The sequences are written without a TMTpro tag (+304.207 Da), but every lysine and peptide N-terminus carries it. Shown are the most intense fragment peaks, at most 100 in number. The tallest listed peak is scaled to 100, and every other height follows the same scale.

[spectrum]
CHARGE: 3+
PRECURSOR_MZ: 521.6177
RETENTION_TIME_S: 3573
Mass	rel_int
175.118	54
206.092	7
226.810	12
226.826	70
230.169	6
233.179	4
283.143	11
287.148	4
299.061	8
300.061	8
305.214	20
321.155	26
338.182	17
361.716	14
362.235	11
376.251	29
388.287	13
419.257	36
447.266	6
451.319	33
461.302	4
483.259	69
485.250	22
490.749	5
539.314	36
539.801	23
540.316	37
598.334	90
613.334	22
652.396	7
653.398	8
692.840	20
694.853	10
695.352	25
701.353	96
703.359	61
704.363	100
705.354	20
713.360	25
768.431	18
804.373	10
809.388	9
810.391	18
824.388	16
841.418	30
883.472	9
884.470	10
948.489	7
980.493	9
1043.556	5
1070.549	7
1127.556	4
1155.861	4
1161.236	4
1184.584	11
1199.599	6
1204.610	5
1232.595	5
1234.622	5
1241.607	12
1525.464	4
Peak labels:
175.118	y1
305.214	intact tag
321.155	y2-NH3
338.182	y2
361.716	b4²⁺
362.235	b1
419.257	b2
483.259	b6²⁺
485.250	y3
490.749	y7-NH3²⁺
539.801	b7²⁺
598.334	y4
613.334	b8²⁺
695.352	y5-H2O
713.360	y5
824.388	y6-NH3
841.418	y6
948.489	b6-NH3
980.493	y7-NH3
1127.556	y8-NH3
1184.584	y9-NH3
Best hit: GGFRQDLFYR (99%)
Modified residues: only the fixed ones
Molecular formula: C66[13C]7H108N18[15N]2O18
Calculated mass: 1561.8326 Da
Mass error: -0.9 ppm
Intensity explained: 42%
Bonds covered: 8 of 9
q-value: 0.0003
Protein: Regulator protein pilR (pilR, Q6MMW0)
Protein's organism: Bdellovibrio bacteriovorus
Stretches of unproven order: F3-R4

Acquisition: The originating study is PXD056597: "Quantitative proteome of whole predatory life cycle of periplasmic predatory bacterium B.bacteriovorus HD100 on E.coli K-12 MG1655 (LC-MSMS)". Species of origin: Bdellovibrio bacteriovorus HD100. Conditions of this sample: strain: HD100 and K-12 MG1655; material: cell pellet; genotype: wild type; medium: Ca/HEPES buffer. Digestion was done with trypsin. Instrument | Orbitrap Fusion Lumos.